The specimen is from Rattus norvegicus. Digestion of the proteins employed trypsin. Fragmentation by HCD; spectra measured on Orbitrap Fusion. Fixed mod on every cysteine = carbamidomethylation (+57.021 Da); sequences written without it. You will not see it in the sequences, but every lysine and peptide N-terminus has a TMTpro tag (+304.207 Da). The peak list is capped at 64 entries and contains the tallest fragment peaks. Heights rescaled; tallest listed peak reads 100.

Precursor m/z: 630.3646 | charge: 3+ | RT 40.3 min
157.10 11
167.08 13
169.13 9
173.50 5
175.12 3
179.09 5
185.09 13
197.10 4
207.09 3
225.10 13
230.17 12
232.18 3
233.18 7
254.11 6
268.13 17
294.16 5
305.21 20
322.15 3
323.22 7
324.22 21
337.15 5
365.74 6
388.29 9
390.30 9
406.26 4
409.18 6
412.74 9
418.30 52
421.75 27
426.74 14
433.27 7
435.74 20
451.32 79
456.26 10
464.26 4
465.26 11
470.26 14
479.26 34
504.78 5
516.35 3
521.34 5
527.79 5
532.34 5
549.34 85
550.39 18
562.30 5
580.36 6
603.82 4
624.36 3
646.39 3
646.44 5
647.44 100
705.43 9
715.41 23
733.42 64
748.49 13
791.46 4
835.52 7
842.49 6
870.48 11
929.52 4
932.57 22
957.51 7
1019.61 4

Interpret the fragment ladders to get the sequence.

For precursor m/z 630.3646 and charge 3+: neutral mass 1888.072 Da.

We read the y series from the C-terminus, starting from water plus a proton (19.018):
y1 451.32: +432.30 = K(+304.21)
y2 550.39: +99.07 = V
y3 647.44: +97.05 = P
y4 748.49: +101.05 = T
y5 835.52: +87.03 = S
y6 932.57: +97.05 = P
y7 1019.61: +87.04 = S
From the end of the y ladder to the whole peptide (MH+): 869.47 = a stretch that the mass alone does not identify

b ions in order from the N-terminus, measured from a proton (1.007):
b1 418.30: +417.29 = L/I with the terminal +304.21
b2 549.34: +131.04 = M
b3 646.39: +97.05 = P
b4 733.42: +87.03 = S
b5 870.48: +137.06 = H
b6 957.51: +87.03 = S

With a calculated mass of 1888.074 Da, LMPSHSPSTPVK is the matched peptide. Note that the steps do not separate L from I.

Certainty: confident
What each peak is: {"y(1)": 451.32, "y(2)": 550.39, "y(3)": 647.44, "y(3)^2": 324.22, "y(4)": 748.49, "y(5)": 835.52, "y(6)": 932.57, "y(7)": 1019.61, "b(1)": 418.30, "b(2)": 549.34, "b(3)": 646.39, "b(4)": 733.42, "b(5)": 870.48, "b(5)^2": 435.74, "b(6)": 957.51, "b(6)^2": 479.26, "b(7)^2": 527.79, "y(4)-18^2": 365.74, "b(4)-18": 715.41, "b(5)-18^2": 426.74, "b(6)-18^2": 470.26, "b(8)-18^2": 562.30, "a(1)": 390.30, "a(2)": 521.34, "a(4)": 705.43, "a(5)": 842.49, "a(6)": 929.52, "prec-18^3": 624.36, "int. PS-28": 157.10, "int. PS-18": 167.08, "int. PS": 185.09, "int. SH-28": 197.10, "int. SH-18": 207.09, "int. SH": 225.10, "int. PSH": 322.15, "int. PSHS": 409.18, "cleaved tag": 305.21}